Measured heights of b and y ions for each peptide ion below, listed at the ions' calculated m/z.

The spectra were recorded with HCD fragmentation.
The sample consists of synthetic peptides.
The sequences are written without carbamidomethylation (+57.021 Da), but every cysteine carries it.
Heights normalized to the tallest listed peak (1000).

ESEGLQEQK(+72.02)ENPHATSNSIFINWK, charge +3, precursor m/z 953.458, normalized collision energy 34
[
1. (147.113 594) <y1>
2. (217.082 290) <b2>
3. (333.192 772) <y2>
4. (447.235 1000) <y3>
5. (560.319 329) <y4>
6. (707.388 754) <y5>
7. (757.891 252) <y13++>
8. (1108.043 389) <y18++>
9. (1209.626 460) <y10>
10. (1228.614 217) <y20++>
11. (1280.663 474) <y11>
12. (1514.775 524) <y13>
]

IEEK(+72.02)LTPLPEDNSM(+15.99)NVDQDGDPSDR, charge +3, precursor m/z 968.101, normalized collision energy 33
[
1. (175.119 645) <y1>
2. (243.134 269) <b2>
3. (474.231 1000) <y4>
4. (1004.392 394) <y9>
]

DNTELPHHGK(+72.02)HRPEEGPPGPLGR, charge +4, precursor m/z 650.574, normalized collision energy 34
[
1. (175.119 173) <y1>
2. (221.642 52) <y4++>
3. (230.077 395) <b2>
4. (232.140 44) <y2>
5. (298.679 29) <y6++>
6. (331.125 85) <b3>
7. (347.206 172) <y7++>
8. (442.277 153) <y4>
9. (499.299 223) <y5>
10. (531.262 45) <b13+++>
11. (596.352 702) <y6>
12. (598.312 440) <y16+++>
13. (631.336 80) <y12++>
14. (643.998 491) <y17+++>
15. (676.349 1000) <y18+++>
16. (693.404 64) <y7>
17. (699.865 115) <y13++>
18. (714.043 392) <y19+++>
19. (750.426 142) <y8>
20. (757.058 283) <y20+++>
21. (790.740 427) <y21+++>
22. (799.924 55) <y14++>
23. (828.434 606) <y15++>
24. (879.468 60) <y9>
25. (896.964 797) <y16++>
26. (953.943 79) <b16++>
27. (965.493 212) <y17++>
28. (1014.020 245) <y18++>
29. (1070.562 42) <y19++>
30. (1105.564 108) <y11>
]

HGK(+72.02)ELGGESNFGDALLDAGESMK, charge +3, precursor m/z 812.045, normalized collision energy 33
[
1. (147.113 182) <y1>
2. (195.088 68) <b2>
3. (278.153 78) <y2>
4. (347.680 46) <b6++>
5. (365.185 333) <y3>
6. (376.190 36) <b7++>
7. (395.204 109) <b3>
8. (440.712 102) <b8++>
9. (484.228 36) <b9++>
10. (494.228 93) <y4>
11. (524.246 272) <b4>
12. (551.249 299) <y5>
13. (614.783 509) <b11++>
14. (622.286 614) <y6>
15. (637.330 539) <b5>
16. (643.294 24) <b12++>
17. (694.352 270) <b6>
18. (700.807 29) <b13++>
19. (736.326 59) <b14++>
20. (737.313 881) <y7>
21. (751.373 294) <b7>
22. (850.398 1000) <y8>
23. (880.416 607) <b8>
24. (963.482 425) <y9>
25. (967.448 255) <b9>
26. (1034.519 256) <y10>
27. (1081.491 742) <b10>
28. (1149.546 188) <y11>
29. (1206.567 539) <y12>
30. (1228.559 92) <b11>
31. (1285.581 66) <b12>
32. (1353.635 73) <y13>
33. (1400.608 112) <b13>
34. (1467.678 26) <y14>
35. (1471.645 187) <b14>
]

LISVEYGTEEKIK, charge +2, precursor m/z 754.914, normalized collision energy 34
[
1. (147.113 245) <y1>
2. (227.175 165) <b2>
3. (314.207 153) <b3>
4. (413.276 474) <b4>
5. (542.318 93) <b5>
6. (598.314 90) <y10++>
7. (705.382 253) <b6>
8. (804.446 269) <y7>
9. (967.509 738) <y8>
10. (1096.552 1000) <y9>
]

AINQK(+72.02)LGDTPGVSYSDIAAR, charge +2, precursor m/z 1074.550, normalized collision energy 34
[
1. (175.119 153) <y1>
2. (185.128 119) <b2>
3. (246.156 64) <y2>
4. (299.171 103) <b3>
5. (317.193 121) <y3>
6. (427.230 136) <b4>
7. (430.277 249) <y4>
8. (545.304 33) <y5>
9. (627.346 239) <b5>
10. (632.336 97) <y6>
11. (740.430 55) <b6>
12. (795.400 53) <y7>
13. (882.432 288) <y8>
14. (916.457 29) <b17++>
15. (981.500 53) <y9>
16. (1038.521 89) <y10>
17. (1135.574 1000) <y11>
18. (1236.622 511) <y12>
19. (1351.649 129) <y13>
20. (1408.670 700) <y14>
21. (1521.754 497) <y15>
22. (1721.870 96) <y16>
]

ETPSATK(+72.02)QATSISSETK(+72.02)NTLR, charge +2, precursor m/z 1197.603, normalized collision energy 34
[
1. (175.119 621) <y1>
2. (231.098 52) <b2>
3. (288.203 74) <y2>
4. (389.251 113) <y3>
5. (503.294 108) <y4>
6. (703.410 101) <y5>
7. (804.457 378) <y6>
8. (1020.532 262) <y8>
9. (1107.564 1000) <y9>
10. (1220.648 213) <y10>
11. (1307.680 499) <y11>
12. (1408.728 682) <y12>
13. (1479.765 530) <y13>
14. (1607.823 273) <y14>
15. (1807.940 123) <y15>
]